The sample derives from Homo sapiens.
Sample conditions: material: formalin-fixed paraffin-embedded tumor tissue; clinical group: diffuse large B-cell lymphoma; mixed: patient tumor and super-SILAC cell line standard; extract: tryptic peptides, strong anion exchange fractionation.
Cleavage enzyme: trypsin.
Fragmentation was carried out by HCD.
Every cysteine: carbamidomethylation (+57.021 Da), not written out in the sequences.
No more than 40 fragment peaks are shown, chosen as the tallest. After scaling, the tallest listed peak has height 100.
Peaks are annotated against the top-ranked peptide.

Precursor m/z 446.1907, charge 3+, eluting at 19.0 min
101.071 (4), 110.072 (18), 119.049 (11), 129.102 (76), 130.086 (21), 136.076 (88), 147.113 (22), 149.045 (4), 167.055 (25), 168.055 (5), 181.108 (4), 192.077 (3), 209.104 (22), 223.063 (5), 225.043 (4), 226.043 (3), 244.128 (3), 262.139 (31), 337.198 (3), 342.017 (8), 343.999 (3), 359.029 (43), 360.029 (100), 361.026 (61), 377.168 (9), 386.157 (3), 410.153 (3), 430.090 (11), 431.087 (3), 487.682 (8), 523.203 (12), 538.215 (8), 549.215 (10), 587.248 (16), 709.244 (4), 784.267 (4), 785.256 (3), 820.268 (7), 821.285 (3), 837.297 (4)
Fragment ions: 147.113: y1; 262.139: y2; 377.168: y3; 549.215: y5; 709.244: y6; 837.297: y7; 487.682: y8 2+; 523.203: y9 2+; 587.248: y10 2+; 538.215: b9 2+; 129.102: y1-H2O; 130.086: y1-NH3; 244.128: y2-H2O; 820.268: y7-NH3; 410.153: y7-H2O 2+; 337.198: KAH internal; 101.071: imm. Q; 110.072: imm. H; 136.076: imm. Y
Proposed peptides:
  YKAHQCGDDDK (99%)
Modifications: only the fixed ones
Share of listed intensity explained: 52%
From protein: Telomerase RNA component interacting RNase (TRIR, Q9BQ61)
Species: Homo sapiens
Neutral mass: 1335.550 Da